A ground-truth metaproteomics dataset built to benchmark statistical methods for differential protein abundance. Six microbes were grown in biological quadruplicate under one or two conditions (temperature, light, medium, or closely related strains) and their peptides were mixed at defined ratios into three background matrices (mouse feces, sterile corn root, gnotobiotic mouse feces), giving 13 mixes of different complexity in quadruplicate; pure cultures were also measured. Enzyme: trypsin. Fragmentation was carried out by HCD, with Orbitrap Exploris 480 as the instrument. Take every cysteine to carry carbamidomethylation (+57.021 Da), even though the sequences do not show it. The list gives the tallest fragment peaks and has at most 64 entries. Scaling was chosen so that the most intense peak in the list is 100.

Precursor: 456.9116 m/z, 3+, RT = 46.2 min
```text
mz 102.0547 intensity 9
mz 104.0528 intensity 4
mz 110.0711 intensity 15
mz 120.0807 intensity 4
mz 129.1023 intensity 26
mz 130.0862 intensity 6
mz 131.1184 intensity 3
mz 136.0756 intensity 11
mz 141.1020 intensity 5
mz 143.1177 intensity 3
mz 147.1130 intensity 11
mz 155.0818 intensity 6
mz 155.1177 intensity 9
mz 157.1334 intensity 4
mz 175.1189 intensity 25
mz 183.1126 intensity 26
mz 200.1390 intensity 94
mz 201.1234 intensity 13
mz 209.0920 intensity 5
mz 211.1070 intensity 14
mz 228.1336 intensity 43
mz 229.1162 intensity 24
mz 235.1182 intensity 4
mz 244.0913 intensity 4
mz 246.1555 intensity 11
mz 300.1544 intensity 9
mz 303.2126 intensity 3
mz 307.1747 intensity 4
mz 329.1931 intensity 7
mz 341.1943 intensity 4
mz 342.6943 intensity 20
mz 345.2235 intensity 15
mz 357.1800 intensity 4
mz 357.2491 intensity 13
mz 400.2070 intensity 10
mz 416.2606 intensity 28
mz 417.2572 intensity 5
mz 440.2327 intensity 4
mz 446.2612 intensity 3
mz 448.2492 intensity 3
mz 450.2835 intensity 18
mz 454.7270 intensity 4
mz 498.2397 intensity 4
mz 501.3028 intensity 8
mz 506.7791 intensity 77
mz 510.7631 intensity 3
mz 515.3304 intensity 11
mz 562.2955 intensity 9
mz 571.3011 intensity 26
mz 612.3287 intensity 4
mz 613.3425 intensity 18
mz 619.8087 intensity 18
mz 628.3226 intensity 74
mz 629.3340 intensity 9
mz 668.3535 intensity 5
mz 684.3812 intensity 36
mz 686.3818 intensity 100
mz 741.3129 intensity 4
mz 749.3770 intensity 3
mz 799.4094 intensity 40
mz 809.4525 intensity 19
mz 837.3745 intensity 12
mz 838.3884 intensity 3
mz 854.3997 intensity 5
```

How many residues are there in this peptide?
Its length is 12 residues.

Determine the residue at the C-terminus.
Arginine, i.e. R.

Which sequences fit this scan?
1) LNEPREDVAVAR (confidence 0.99)

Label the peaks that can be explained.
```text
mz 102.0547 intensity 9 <immonium E>
mz 104.0528 intensity 4 <?>
mz 110.0711 intensity 15 <?>
mz 120.0807 intensity 4 <?>
mz 129.1023 intensity 26 <?>
mz 130.0862 intensity 6 <?>
mz 131.1184 intensity 3 <?>
mz 136.0756 intensity 11 <?>
mz 141.1020 intensity 5 <?>
mz 143.1177 intensity 3 <?>
mz 147.1130 intensity 11 <?>
mz 155.0818 intensity 6 <?>
mz 155.1177 intensity 9 <?>
mz 157.1334 intensity 4 <?>
mz 175.1189 intensity 25 <y(1)+>
mz 183.1126 intensity 26 <?>
mz 200.1390 intensity 94 <a(2)+>
mz 201.1234 intensity 13 <?>
mz 209.0920 intensity 5 <?>
mz 211.1070 intensity 14 <b(2)-NH3+>
mz 228.1336 intensity 43 <b(2)+>
mz 229.1162 intensity 24 <?>
mz 235.1182 intensity 4 <?>
mz 244.0913 intensity 4 <int. NE>
mz 246.1555 intensity 11 <y(2)+>
mz 300.1544 intensity 9 <?>
mz 303.2126 intensity 3 <?>
mz 307.1747 intensity 4 <?>
mz 329.1931 intensity 7 <?>
mz 341.1943 intensity 4 <?>
mz 342.6943 intensity 20 <?>
mz 345.2235 intensity 15 <y(3)+>
mz 357.1800 intensity 4 <b(3)+>
mz 357.2491 intensity 13 <?>
mz 400.2070 intensity 10 <?>
mz 416.2606 intensity 28 <y(4)+>
mz 417.2572 intensity 5 <?>
mz 440.2327 intensity 4 <?>
mz 446.2612 intensity 3 <?>
mz 448.2492 intensity 3 <?>
mz 450.2835 intensity 18 <?>
mz 454.7270 intensity 4 <?>
mz 498.2397 intensity 4 <?>
mz 501.3028 intensity 8 <?>
mz 506.7791 intensity 77 <y(9)++>
mz 510.7631 intensity 3 <?>
mz 515.3304 intensity 11 <y(5)+>
mz 562.2955 intensity 9 <b(10)++>
mz 571.3011 intensity 26 <y(10)++>
mz 612.3287 intensity 4 <?>
mz 613.3425 intensity 18 <?>
mz 619.8087 intensity 18 <y(11)-NH3++>
mz 628.3226 intensity 74 <y(11)++>
mz 629.3340 intensity 9 <?>
mz 668.3535 intensity 5 <?>
mz 684.3812 intensity 36 <?>
mz 686.3818 intensity 100 <?>
mz 741.3129 intensity 4 <?>
mz 749.3770 intensity 3 <?>
mz 799.4094 intensity 40 <?>
mz 809.4525 intensity 19 <?>
mz 837.3745 intensity 12 <b(7)-NH3+>
mz 838.3884 intensity 3 <?>
mz 854.3997 intensity 5 <b(7)+>
```

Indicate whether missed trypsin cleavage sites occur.
1 missed: after R5.